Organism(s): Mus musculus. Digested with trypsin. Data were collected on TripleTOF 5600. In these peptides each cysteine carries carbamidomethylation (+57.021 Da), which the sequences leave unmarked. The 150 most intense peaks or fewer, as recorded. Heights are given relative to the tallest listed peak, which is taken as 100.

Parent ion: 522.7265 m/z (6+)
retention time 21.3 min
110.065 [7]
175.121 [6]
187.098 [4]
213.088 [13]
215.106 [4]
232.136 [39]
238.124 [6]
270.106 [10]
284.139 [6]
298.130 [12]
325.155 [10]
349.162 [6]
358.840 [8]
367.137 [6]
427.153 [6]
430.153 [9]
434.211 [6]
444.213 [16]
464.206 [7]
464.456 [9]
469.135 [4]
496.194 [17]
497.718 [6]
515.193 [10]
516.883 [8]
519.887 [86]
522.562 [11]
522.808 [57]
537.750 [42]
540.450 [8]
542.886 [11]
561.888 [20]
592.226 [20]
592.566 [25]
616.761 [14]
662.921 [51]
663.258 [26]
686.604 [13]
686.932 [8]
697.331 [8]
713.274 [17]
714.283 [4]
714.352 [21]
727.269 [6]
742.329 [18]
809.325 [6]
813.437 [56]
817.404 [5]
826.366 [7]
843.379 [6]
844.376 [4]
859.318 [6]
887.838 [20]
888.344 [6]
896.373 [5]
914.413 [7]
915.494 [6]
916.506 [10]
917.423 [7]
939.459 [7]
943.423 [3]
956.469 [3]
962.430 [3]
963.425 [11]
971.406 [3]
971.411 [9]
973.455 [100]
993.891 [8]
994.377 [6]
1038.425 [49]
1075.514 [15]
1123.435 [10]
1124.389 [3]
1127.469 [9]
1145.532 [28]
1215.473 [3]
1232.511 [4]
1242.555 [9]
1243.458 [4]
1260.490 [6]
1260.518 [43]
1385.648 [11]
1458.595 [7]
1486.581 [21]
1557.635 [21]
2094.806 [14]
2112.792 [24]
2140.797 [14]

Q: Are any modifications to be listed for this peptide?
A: Negative.

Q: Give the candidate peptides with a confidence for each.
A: CEHSQALHCHPEACGPDATCVNRPDGR
Probability: 0.99

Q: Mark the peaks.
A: 175.121 y1; 232.136 y2; 270.106 internal GPD; 325.155 y8(3+); 358.840 y9(3+); 444.213 y4; 496.194 b12(3+); 519.887 b13(3+); 537.750 y9(2+); 592.226 b15(3+); 592.566 b15(3+) isotope; 662.921 b17(3+); 663.258 b17(3+) isotope; 686.604 b18(3+); 686.932 b18(3+) isotope; 697.331 y6-NH3; 713.274 b6; 714.283 b6 isotope; 714.352 y6; 809.325 b7-NH3; 813.437 y7; 826.366 b7; 859.318 b14(2+); 887.838 b15(2+); 888.344 b15(2+) isotope; 963.425 b8; 973.455 y8; 993.891 b17(2+); 1123.435 b9; 1145.532 y10; 1242.555 y11-H2O; 1243.458 b10-NH3; 1260.490 b10; 1458.595 a12; 1486.581 b12; 1557.635 b13; 2140.797 b19-H2O

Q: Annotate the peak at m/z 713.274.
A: Identity of m/z 713.274: b6 - the first 6 residues (CEHSQA), charge 1+.